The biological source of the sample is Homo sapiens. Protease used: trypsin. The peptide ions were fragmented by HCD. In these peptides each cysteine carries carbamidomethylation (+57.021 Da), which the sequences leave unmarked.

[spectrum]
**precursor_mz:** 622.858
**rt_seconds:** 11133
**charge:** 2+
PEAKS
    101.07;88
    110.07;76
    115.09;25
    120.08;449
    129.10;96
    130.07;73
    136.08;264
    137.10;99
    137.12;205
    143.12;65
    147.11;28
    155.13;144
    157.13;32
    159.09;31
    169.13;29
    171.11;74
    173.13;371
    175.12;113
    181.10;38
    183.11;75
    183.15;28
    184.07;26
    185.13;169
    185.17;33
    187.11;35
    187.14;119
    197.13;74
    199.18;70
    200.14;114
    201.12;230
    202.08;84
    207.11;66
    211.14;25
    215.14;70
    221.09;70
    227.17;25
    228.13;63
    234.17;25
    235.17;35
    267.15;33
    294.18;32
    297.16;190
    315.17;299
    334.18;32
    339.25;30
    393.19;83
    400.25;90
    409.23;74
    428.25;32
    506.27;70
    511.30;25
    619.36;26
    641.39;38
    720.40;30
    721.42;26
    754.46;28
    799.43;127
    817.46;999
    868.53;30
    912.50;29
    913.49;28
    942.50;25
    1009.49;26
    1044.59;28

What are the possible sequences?
LSNLPTLISMR [high]

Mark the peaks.
a2: 173.13
y1: 175.12
b2-H2O: 183.11
internal LP-CO: 183.15
internal SN-H2O: 184.07
internal TL-CO: 187.14
internal TL-H2O: 197.13
internal LI-CO: 199.18
internal NL-CO: 200.14
b2: 201.12
internal SN: 202.08
internal LP: 211.14
internal TL: 215.14
internal LI: 227.17
internal NL: 228.13
b3-H2O: 297.16
b3: 315.17
y3: 393.19
a4: 400.25
y7^2: 409.23
b4: 428.25
y4: 506.27
y5: 619.36
y6: 720.40
b7-H2O: 721.42
y7: 817.46
y9: 1044.59

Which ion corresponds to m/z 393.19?
m/z: 393.19 | Ion: y3 | Description: the last 3 residues (SMR), charge 1+

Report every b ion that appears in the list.
b2, b3 and b4.

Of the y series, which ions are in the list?
y1, y3, y4, y5, y6, y7 and y9.

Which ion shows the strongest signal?
m/z 817.46 = y7; the last 7 residues (PTLISMR), charge 1+.